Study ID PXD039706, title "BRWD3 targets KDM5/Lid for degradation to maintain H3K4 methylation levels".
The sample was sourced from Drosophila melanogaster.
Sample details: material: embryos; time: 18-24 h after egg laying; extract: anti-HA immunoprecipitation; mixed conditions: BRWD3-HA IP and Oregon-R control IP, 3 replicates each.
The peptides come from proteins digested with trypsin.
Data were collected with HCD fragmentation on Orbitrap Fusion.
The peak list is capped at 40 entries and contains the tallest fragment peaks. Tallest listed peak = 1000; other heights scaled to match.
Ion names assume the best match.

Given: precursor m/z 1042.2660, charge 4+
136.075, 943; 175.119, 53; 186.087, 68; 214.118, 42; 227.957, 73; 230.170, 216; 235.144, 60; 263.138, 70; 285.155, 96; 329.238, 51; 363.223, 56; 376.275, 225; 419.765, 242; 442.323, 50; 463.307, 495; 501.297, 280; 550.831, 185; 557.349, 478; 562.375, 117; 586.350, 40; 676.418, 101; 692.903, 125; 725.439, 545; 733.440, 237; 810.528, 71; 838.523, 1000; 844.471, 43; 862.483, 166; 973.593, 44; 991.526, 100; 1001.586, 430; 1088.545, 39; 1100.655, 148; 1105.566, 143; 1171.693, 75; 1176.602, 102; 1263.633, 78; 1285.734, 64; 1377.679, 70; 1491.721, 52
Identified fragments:
376.275  y1
463.307  y2
562.375  y3
676.418  y4
733.440  y5
862.483  y6
991.526  y7
1105.566  y8
1176.602  y9
1263.633  y10
1377.679  y11
1491.721  y12
329.238  b1
442.323  b2
557.349  b3
725.439  b5
838.523  b6
1001.586  b7
1100.655  b8
1171.693  b9
1285.734  b10
844.471  y6-H2O
1088.545  y8-NH3
810.528  a6
973.593  a7
186.087  int(AN)
214.118  int(NV)
235.144  int(YV-CO)
263.138  int(YV)
285.155  int(VAN)
136.075  Y immonium
230.170  whole tag
Interpretation: [+229.1629]-VIDPALYVANVGASVGDTC[+57.0215]NNSDLNNSANEEGNVSK[+229.1629] (secure)
Modified residues: a TMT 6/10/11-plex tag on the N-terminus, carbamidomethylation on C19 and a TMT 6/10/11-plex tag on K36
Elemental formula: C168[13C]8H283N47[15N]2O65S
Mass error: +1.8 ppm
Backbone bonds with an ion: 21 of 35
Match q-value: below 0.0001
Source protein: ATP-dependent RNA helicase me31b (me31B, P23128)